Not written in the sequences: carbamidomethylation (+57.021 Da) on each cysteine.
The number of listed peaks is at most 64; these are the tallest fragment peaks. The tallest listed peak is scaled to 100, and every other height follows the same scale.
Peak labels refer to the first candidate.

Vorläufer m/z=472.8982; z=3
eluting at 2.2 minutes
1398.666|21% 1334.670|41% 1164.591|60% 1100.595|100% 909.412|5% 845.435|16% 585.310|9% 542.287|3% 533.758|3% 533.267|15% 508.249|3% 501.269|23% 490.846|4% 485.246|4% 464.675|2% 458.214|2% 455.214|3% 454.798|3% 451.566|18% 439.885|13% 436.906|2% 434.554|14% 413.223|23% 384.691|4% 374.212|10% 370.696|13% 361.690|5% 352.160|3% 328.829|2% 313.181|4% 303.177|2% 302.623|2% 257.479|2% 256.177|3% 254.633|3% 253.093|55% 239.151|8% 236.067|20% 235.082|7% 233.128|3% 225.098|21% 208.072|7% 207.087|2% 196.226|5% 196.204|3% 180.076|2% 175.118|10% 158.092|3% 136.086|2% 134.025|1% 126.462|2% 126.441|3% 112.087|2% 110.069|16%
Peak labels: [(110.069, "imm H"), (112.087, "imm R-NH3"), (158.092, "y1-NH3"), (175.118, "y1"), (225.098, "a2"), (235.082, "b2-H2O"), (253.093, "b2"), (254.633, "b4²⁺"), (303.177, "y2"), (352.160, "b3"), (374.212, "y3"), (384.691, "b6²⁺"), (434.554, "y10³⁺"), (451.566, "prec-CH4SO³⁺"), (455.214, "y7²⁺"), (458.214, "b7²⁺"), (485.246, "y4-NH3"), (501.269, "y8-CH4SO²⁺"), (533.267, "y8²⁺"), (585.310, "y5-CH4SO"), (909.412, "y7"), (1100.595, "y9-CH4SO"), (1164.591, "y9")]
Possible peptides: {"DHVRPYM[+15.9949]QAQR": 0.99}
Chemical formula: C59H93N21O18S | Calculated monoisotopic mass: 1415.6728 Da | Error: -0.0 ppm | Cleavages seen: 9 of 10 | Protein: Scavenger mRNA decapping enzyme (SMACR_07057, A0A8S8ZF18) | Protein positions: 130-140 | Species: Sordaria macrospora | Observed mass: 1415.673 Da | Order taken from the database: P5-Y6

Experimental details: The sample was taken from Sordaria macrospora. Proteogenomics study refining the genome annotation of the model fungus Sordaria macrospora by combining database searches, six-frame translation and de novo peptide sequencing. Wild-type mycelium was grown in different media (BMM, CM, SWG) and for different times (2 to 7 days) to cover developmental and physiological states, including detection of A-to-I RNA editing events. Recorded for this sample: strain: R19027 (wild type); genotype: wild type; genome: PRJNA391581; material: mycelium; time: 7 days; medium: BMM liquid medium; method: trypsin digestion, pH 8. Protease for the digest: trypsin.